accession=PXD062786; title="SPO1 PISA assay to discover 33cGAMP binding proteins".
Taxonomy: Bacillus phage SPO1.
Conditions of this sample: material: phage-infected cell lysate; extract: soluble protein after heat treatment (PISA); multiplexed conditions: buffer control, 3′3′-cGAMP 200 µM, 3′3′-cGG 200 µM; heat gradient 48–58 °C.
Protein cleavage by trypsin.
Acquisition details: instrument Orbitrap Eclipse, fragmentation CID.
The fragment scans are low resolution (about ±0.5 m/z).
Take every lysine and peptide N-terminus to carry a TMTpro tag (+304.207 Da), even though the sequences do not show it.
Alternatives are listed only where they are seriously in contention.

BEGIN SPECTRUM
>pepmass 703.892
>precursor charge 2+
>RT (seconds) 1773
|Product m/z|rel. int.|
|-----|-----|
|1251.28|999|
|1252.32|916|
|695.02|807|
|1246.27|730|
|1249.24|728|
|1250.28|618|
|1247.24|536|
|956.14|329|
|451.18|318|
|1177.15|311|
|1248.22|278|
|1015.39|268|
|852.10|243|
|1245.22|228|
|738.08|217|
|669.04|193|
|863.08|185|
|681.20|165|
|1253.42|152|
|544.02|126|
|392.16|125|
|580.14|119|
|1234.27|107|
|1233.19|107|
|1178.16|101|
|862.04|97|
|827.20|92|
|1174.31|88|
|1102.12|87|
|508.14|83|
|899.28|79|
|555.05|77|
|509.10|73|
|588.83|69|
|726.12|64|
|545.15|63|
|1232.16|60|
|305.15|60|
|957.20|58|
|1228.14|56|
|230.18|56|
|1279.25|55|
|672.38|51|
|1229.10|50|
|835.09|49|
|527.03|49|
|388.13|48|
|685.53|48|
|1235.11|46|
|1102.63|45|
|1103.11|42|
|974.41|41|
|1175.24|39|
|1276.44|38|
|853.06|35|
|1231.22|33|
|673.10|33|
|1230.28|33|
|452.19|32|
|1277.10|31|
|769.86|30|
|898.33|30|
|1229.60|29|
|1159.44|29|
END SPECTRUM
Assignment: SYNGTEK
How sure: 0.98
Other candidates: none close
Monoisotopic mass: 1405.7698 Da
Cleavages seen: 6 of 6
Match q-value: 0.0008
Precursor neutral mass: 1405.769 Da
Stretches of unproven order: none
What each peak is:
* 695.02 = parent-H2O^2
* 956.14 = b6
* 451.18 = y1
* 1015.39 = y6
* 852.10 = y5
* 738.08 = y4
* 669.04 = b3
* 681.20 = y3
* 392.16 = b1
* 580.14 = y2
* 827.20 = b5
* 508.14 = y6^2
* 555.05 = b2
* 726.12 = b4
* 957.20 = b6 isotope
* 527.03 = a2
* 853.06 = y5 isotope
* 452.19 = y1 isotope